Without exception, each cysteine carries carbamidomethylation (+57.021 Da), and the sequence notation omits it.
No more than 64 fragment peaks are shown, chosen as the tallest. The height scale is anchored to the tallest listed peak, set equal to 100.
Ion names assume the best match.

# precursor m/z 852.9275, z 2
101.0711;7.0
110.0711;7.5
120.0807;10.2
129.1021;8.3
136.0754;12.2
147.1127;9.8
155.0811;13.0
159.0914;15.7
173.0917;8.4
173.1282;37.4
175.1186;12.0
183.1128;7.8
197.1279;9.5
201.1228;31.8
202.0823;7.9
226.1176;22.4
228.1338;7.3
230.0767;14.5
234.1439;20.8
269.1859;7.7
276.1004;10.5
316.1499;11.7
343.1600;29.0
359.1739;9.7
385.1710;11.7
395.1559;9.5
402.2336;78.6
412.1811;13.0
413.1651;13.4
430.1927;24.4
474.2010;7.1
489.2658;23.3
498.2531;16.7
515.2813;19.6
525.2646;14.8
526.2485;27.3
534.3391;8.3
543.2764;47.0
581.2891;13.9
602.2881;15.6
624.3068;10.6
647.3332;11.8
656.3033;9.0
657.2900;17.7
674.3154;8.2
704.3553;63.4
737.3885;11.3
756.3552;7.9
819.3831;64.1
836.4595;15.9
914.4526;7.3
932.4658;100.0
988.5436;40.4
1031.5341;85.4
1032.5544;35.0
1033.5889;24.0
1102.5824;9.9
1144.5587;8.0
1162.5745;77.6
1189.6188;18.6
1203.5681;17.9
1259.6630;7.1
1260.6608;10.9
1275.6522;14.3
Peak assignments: 147.1127 is y1, 234.1439 is y2, 402.2336 is y4, 489.2658 is y5, 647.3332 is y7, 704.3553 is y8, 819.3831 is y9, 932.4658 is y10, 1031.5341 is y11, 1162.5745 is y12, 1275.6522 is y13, 201.1228 is b2, 316.1499 is b3, 430.1927 is b4, 543.2764 is b5, 674.3154 is b6, 129.1021 is y1-H2O, 914.4526 is y10-H2O, 1144.5587 is y12-H2O, 183.1128 is b2-H2O, 412.1811 is b4-H2O, 413.1651 is b4-NH3, 525.2646 is b5-H2O, 526.2485 is b5-NH3, 656.3033 is b6-H2O, 657.2900 is b6-NH3, 756.3552 is b7-NH3, 173.1282 is a2, 515.2813 is a5, 202.0823 is int DN-CO, 228.1338 is int NL, 230.0767 is int DN, 343.1600 is int LDN, 359.1739 is int NLM, 474.2010 is int DNLM
Assignment: SLDNLMVIN[Deamidated]GGTSPASK (0.99)
Modified residues: deamidation on N9
Elemental formula: C71H121N19O27S
Monoisotopic mass: 1703.8400 Da
Mass error: +0.3 ppm
Bond coverage: 13 of 16
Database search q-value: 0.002
Neutral mass: 1703.840 Da

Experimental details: The sample was taken from Actinia fragacea. Sample details: extract: SDT buffer protein extract, trypsin digest. The digestion used trypsin. Data were collected on Q Exactive HF.